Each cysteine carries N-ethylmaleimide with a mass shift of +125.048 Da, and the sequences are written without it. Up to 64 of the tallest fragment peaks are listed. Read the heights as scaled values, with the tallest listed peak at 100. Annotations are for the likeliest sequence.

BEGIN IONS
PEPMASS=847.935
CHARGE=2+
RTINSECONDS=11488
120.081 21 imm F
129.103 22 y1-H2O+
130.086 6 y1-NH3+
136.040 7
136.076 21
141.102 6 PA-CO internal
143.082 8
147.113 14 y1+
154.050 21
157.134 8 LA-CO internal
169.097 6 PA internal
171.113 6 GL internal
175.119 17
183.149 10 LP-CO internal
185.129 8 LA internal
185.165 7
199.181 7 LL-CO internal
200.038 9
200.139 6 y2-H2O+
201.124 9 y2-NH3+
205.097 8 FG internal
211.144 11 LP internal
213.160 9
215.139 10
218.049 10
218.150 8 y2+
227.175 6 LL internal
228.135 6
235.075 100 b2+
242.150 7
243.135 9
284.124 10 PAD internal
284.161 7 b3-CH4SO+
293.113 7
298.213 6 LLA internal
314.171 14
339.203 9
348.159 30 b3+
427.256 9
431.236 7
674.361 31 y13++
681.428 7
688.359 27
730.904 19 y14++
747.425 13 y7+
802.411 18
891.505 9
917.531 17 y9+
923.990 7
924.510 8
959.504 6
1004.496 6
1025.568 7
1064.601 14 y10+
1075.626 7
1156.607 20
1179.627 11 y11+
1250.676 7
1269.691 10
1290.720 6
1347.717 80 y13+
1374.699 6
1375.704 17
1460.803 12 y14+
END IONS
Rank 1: SM[Oxidation]LPADFGLSESLLAK (confidence 99%)
Share of listed intensity explained: 59%
Cleavages seen: 8 of 15
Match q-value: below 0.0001

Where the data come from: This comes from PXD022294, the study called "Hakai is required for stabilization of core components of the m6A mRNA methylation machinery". Species: Drosophila melanogaster. The sample: strain: S2R+; material: cells; genotype: control knockdown (lacZ dsRNA). Digested with trypsin. Data were collected with HCD fragmentation on Q Exactive Plus.